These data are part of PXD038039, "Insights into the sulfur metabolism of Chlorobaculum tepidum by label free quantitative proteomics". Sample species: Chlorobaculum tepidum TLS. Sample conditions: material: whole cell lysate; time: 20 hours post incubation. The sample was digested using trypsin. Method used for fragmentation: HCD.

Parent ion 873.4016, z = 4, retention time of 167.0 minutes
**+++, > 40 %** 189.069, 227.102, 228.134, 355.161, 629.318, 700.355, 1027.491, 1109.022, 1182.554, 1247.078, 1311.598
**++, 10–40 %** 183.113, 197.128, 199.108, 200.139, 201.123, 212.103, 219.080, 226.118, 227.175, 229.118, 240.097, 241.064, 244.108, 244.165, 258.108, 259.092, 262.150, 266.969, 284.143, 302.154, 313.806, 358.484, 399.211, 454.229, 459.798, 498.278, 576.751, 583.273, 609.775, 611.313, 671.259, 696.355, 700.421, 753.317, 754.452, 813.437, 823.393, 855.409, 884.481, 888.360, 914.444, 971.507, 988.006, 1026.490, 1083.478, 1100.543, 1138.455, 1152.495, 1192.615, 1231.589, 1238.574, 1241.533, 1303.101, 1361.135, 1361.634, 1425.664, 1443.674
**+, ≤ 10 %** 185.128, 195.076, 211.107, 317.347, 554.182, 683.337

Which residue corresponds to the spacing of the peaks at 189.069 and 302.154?
Gap 113.085: leucine or isoleucine (L/I), residue mass 113.084.

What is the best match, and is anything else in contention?
GMLNPEQVEEFYPELRDPDMESAIAMVHSR
Confidence in the match: 0.90

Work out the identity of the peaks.
1027.491 is y18++, 700.355 is y6, 355.161 is internal-PEQ, 1109.022 is y19++, 629.318 is y5, 189.069 is b2, 1311.598 is y22++, 1247.078 is y21++, 1182.554 is y20++, 227.102 is internal-PE, 228.134 is internal-LN, 1443.674 is y13, 1361.634 is y23++ iso1, 813.437 is y7, 914.444 is y16++, 1231.589 is y11, 498.278 is y4, 971.507 is y9, 1425.664 is y13-H2O, 199.108 is internal-PE-CO, 399.211 is y3, 229.118 is internal-VE, 200.139 is internal-LN-CO, 302.154 is b3, 884.481 is y8, 583.273 is internal-PEQVE, 611.313 is y5-H2O, 1238.574 is y21-NH3++, 1100.543 is y10, 454.229 is internal-LNPE, 262.150 is y2, 259.092 is internal-EE, 212.103 is internal-NP, 201.123 is internal-VE-CO, 1361.135 is y23++, 258.108 is internal-EQ, 240.097 is internal-EQ-H2O, 753.317 is b7-NH3, 284.143 is b3-H2O, 185.128 is internal-AI, 211.107 is internal-VE-H2O

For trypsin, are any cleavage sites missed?
1, C-terminal to R16.